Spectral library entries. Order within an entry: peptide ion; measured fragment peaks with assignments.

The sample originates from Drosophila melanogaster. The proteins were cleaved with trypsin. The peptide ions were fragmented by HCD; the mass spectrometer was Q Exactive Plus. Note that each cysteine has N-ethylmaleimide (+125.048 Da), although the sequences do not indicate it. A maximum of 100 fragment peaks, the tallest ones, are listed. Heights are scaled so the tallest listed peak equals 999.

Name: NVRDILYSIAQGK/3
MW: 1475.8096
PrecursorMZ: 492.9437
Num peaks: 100
102.056 48
110.072 54
119.050 39
120.081 94
128.095 128
129.103 999 y1-H2O
130.087 209 y1-NH3
131.118 29
136.076 861 imm Y
143.118 24
147.113 257 y1
155.118 24
156.090 51
157.134 148
173.129 173 SI-CO internal
175.120 40
181.097 52
183.113 35 SI-H2O internal
185.129 62
186.124 46 a2
187.144 39
196.145 62
197.129 66
197.165 33
199.108 40
199.180 32
200.103 44 AQ internal
200.140 40
201.087 26
201.124 88 SI internal
204.134 100 y2
214.155 52
215.139 30
223.108 42 YS-CO internal
224.139 48
225.123 34
242.150 92
242.186 74
243.127 26 b4++
249.160 33 LY-CO internal
251.103 33 YS internal
258.661 26 y5++
260.197 104
277.156 39 LY internal
285.672 66
291.677 23
293.113 31
294.182 82
299.669 39 b5++
312.192 65
314.182 36 y3-H2O
315.166 63 y3-NH3
329.145 34
332.193 81 y3
333.700 27
342.214 76
368.193 32
373.281 30
383.708 26 y7++
384.261 46
403.230 330 y4
425.276 35
440.287 27
461.808 185
462.304 220
470.814 32
485.247 191 b4
513.304 30
516.315 163 y5
518.225 31
527.357 45
527.858 58
553.297 34
570.332 107 a5
571.381 210
581.302 31 b5-NH3
585.333 25 y6-H2O
585.784 38
588.328 29
594.788 43
598.331 400 b5
603.346 442 y6
617.305 24
641.362 31
644.849 76
648.336 28
663.419 25
674.416 35
683.420 82 a6
694.387 31 b6-NH3
699.477 77
711.415 482 b6
748.399 60 y7-H2O
754.447 70
766.410 252 y7
812.561 47
846.483 28 a7
874.479 78 b7
943.500 48 b8-H2O
961.507 47 b8
Conf.: confident, 99%

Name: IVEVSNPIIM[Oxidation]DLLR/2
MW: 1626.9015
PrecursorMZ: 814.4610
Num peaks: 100
120.081 96
129.102 69
131.960 28
136.076 66
147.113 19
155.081 16
169.134 22
171.113 29
173.129 24
175.119 117 y1
183.113 77
183.149 43 PI-CO internal
185.165 567 a2
187.108 25 VS internal
197.129 22
199.108 26
199.181 17
201.123 129 VE-CO internal
202.082 45 SN internal
209.129 29
211.108 39 VE-H2O internal
211.144 29 PI internal
213.160 632 b2
214.155 19
219.113 19
228.134 17
229.118 176 VE internal
243.134 20
254.150 58
265.155 16
280.129 31
282.181 36
283.140 22 VSN-H2O internal
288.203 52 y2
297.156 41
298.140 77 EVS-H2O internal
300.192 17
301.151 21 VSN internal
314.208 22 a3
316.151 39 EVS internal
328.187 75 VEV internal
342.202 686 b3
379.198 29
384.213 16
396.225 57
397.207 48
401.287 76 y3
411.224 67
412.183 39
412.221 19 SNPI internal
413.276 72 a4
415.218 17 VEVS internal
429.235 36
430.193 29 EVSN internal
441.271 128 b4
493.789 167 y8++
500.307 19 a5
508.241 51
510.292 55 b5-H2O
511.252 17
516.315 57 y4
525.267 63
528.304 51 b5
533.785 31
543.277 24
550.811 37 y9++
577.301 17
579.313 19
585.815 19 y10-NH3++
597.324 25
599.352 32 y5-CH4SO
607.308 26
624.335 50 b6-H2O
625.319 25 b6-NH3
642.346 40 b6
663.350 143 y5
686.396 25
712.439 36 y6-CH4SO
739.400 16 b7
776.435 171 y6
825.521 20 y7-CH4SO
889.518 67 y7
922.572 395 y8-CH4SO
927.538 17
986.571 999 y8
998.578 24
1036.616 124 y9-CH4SO
1069.612 26
1100.613 261 y9
1123.647 222 y10-CH4SO
1164.707 18
1170.626 19 y10-NH3
1187.646 533 y10
1198.615 23
1222.718 66 y11-CH4SO
1286.715 180 y11
1351.762 80 y12-CH4SO
1397.752 26 y12-H2O
1398.740 39 y12-NH3
1415.756 189 y12
Conf.: confident, 99%

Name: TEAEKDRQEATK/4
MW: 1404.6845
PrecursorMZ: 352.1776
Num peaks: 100
101.060 70
101.072 79 imm Q
101.108 44 imm K
102.056 218 imm E
110.072 66
112.076 29
112.087 34 imm R-NH3
115.087 33
127.087 31
129.103 722 y1-H2O
130.086 296 y1-NH3
140.071 67
141.066 31
145.097 30
147.113 339 y1
155.082 129
159.076 47
168.066 96
173.092 202
175.119 100
183.077 54
185.092 114
201.087 90
201.124 191
203.103 221 a2
213.087 68 b2-H2O
215.002 29
229.118 34
231.098 116 b2
240.134 53
243.171 27
248.161 45 y2
257.877 26
275.207 53
287.177 67
294.198 26
304.163 36
311.171 39
313.168 31
317.019 26
319.198 50 y3
319.690 168
326.180 32
330.196 26
332.412 43
334.090 32
334.681 33
336.947 85
339.711 28
342.695 77
343.180 55
343.216 159
343.425 43
343.685 62
344.165 29
346.886 34
347.676 92 prec-H2O++++
347.850 27
362.856 99
366.704 62 y6++
367.228 26
386.868 43
392.539 460 y10+++
406.206 52
415.210 47 y7-H2O++
415.705 27 b7++
423.546 67
423.877 70
424.217 240 y7++
429.209 57
429.550 999
429.580 36
435.553 145 y11+++
444.213 66 AEKD internal
473.344 27
475.288 142
479.261 35 y8-H2O++
484.726 36
488.265 301 y8++
493.730 36
506.248 30
506.749 51
515.251 50
520.244 46
520.745 47
524.259 36
531.325 48
543.781 92 y9-H2O++
546.299 40
552.787 116 y9++
556.241 30
570.767 36 b10-H2O++
573.324 30
574.357 93
579.771 43 b10++
743.728 31
832.594 26
930.316 28
1014.003 29
1332.177 32
Conf.: confident, 99%

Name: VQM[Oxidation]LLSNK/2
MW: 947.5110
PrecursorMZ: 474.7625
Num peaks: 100
70.066 282
72.080 30
72.082 999 imm V
72.084 37
74.061 130
80.154 30
84.045 85 imm Q-NH3
84.081 427 imm K-NH3
86.097 421 imm L/I
87.056 35 imm N
88.040 33
97.171 131
101.071 97 imm Q
102.055 104
110.072 119
112.087 64
114.116 26
115.087 55
117.103 295
120.081 164
127.112 27
128.107 116
129.103 766 y1-H2O
130.086 132 y1-NH3
136.076 90
143.118 38
147.113 256 y1
155.118 62
157.109 63
158.092 60
159.076 33
171.113 36
173.122 46
173.129 589
175.119 181
183.113 37
185.165 26
194.081 46
195.076 31
199.108 37
199.181 59
200.139 50 a2
201.123 102
203.128 58
211.108 223 b2-NH3
218.150 49
225.021 52
225.098 164
225.124 35
226.119 51
228.135 448 b2
244.129 47 y2-NH3
246.182 42
261.156 77 y2
302.187 34
314.103 26
331.161 32 y3-NH3
338.183 84
341.218 28
348.188 238 y3
363.151 30
372.159 44
375.170 56 b3
384.224 29
391.382 28
416.223 229 y7-H2O++
425.225 117 y7++
442.241 29
442.766 127 prec-CH4SO++
448.541 31
450.210 28
452.228 30
453.592 32
454.251 34
455.886 34
457.245 104
461.271 126 y4
465.762 176 prec-H2O++
488.255 27 b4
498.301 30
513.280 30
566.329 34
574.357 153 y5
579.315 70
587.793 33
588.308 50
609.341 64
609.842 249
626.362 35
657.397 174 y6-CH4SO
659.376 54
718.440 33
721.392 383 y6
744.453 41
791.349 34
791.440 28
832.419 71 y7-NH3
849.450 69 y7
880.497 47
888.494 28
Conf.: confident, 99%

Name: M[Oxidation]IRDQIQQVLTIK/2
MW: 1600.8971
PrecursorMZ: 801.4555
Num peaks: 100
119.972 40
120.081 84
129.103 354 y1-H2O
130.086 157 y1-NH3
131.118 93
136.076 191
147.113 269 y1
155.118 53
159.077 43
171.113 49
173.129 67
175.119 261
185.129 50
185.165 394
187.144 64
197.129 44 b2-CH4SO
199.181 63
200.140 45
201.123 194
213.160 577
215.140 106
218.151 40
224.355 81
225.088 41
227.103 44
227.175 54
228.135 51
229.119 67
233.129 65 a2
237.125 48
242.150 270
244.166 46
251.151 95
258.147 42
260.197 181 y2
261.124 103 b2
288.203 56
296.198 43
299.138 48
301.189 40
312.155 51
319.198 39
326.245 148
330.166 67
341.219 217 QVL internal
343.271 84
355.234 38
361.245 171 y3
426.309 43
434.206 43
451.233 122 b7++
454.305 51
474.331 101 y4
483.263 56
511.285 44
515.261 281 b8++
532.792 41
550.800 56
564.796 350 b9++
574.261 140
597.288 40
629.283 44
632.345 47
632.848 55
635.985 40
637.279 72
662.860 144 b11-H2O++
671.864 91 b11++
686.821 63
689.327 42
710.312 40
736.349 47
751.403 46
755.945 166
760.457 65
761.361 53
769.393 40
769.457 999 prec-CH4SO++
773.406 95 b6
774.312 128
783.374 60
792.454 87 prec-H2O++
868.299 42
887.393 78
901.466 92 b7
1010.569 72
1029.521 62 b8
1043.570 47
1083.510 390
1090.539 46
1128.592 99 b9
1147.508 750
1150.562 96
1178.679 49
1206.592 53
1241.674 118 b10
1275.576 59
1324.704 61 b11-H2O
1342.724 133 b11
1455.815 51 b12
Conf.: confident, 99%